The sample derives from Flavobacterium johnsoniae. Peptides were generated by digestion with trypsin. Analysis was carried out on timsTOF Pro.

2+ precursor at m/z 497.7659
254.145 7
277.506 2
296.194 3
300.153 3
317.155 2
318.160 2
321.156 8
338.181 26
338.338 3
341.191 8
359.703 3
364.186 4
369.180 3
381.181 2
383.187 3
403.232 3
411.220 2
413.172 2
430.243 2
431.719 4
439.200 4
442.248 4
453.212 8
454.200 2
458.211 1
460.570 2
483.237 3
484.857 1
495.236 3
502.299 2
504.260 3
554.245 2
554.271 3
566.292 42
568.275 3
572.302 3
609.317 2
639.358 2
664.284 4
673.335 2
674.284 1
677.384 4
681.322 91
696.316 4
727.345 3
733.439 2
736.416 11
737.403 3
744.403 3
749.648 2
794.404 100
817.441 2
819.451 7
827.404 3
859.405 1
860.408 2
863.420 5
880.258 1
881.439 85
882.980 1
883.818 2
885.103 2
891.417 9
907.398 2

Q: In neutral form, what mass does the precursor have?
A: A neutral mass of 993.517 Da follows from (m/z − 1.00728) × 2.

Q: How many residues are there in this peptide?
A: The peptide is 8 residues long.

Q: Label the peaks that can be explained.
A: 296.194 b3-H2O+, 321.156 y2-NH3+, 338.181 y2+, 411.220 b4-H2O+, 453.212 y3+, 566.292 y4+, 664.284 y5-NH3+, 681.322 y5+, 794.404 y6+, 863.420 y7-H2O+, 881.439 y7+

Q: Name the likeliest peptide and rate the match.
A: LSLDLDYR (confident, 99%)